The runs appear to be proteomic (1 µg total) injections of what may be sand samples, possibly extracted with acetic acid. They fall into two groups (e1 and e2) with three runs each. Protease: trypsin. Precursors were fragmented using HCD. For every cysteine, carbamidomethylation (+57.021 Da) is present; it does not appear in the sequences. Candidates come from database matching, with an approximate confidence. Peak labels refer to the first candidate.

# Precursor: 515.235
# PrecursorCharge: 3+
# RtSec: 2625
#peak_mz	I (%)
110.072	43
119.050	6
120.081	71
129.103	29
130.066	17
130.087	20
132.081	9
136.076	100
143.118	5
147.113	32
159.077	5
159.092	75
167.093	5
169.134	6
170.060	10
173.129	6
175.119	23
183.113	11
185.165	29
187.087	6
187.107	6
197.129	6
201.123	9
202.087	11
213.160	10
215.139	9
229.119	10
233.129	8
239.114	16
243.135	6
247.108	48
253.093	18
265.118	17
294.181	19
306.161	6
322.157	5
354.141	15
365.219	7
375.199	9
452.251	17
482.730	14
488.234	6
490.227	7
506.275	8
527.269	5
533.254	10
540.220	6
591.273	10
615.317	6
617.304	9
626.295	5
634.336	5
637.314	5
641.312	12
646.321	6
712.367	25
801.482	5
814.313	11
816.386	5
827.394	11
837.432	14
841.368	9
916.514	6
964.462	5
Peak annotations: 147.113 -> y1; 294.181 -> y2; 365.219 -> y3; 183.113 -> y3++; 452.251 -> y4; 615.317 -> y5; 712.367 -> y6; 827.394 -> y7; 964.462 -> y8; 482.730 -> y8++; 533.254 -> y9++; 626.295 -> y10++; 129.103 -> y1-H2O; 130.087 -> y1-NH3; 814.313 -> b6-H2O; 265.118 -> a2; 159.077 -> int. SA; 239.114 -> int. TH; 253.093 -> int. HD; 354.141 -> int. THD; 540.220 -> int. WTHD; 110.072 -> imm H; 120.081 -> imm F; 136.076 -> imm Y; 159.092 -> imm W
Sequence: EYWTHDPYSAFK
Estimated confidence: 0.99
Molecular formula: C74H94N16O21; Calculated monoisotopic mass: 1542.6779 Da; Explained intensity: 61%; Precursor neutral mass: 1542.683 Da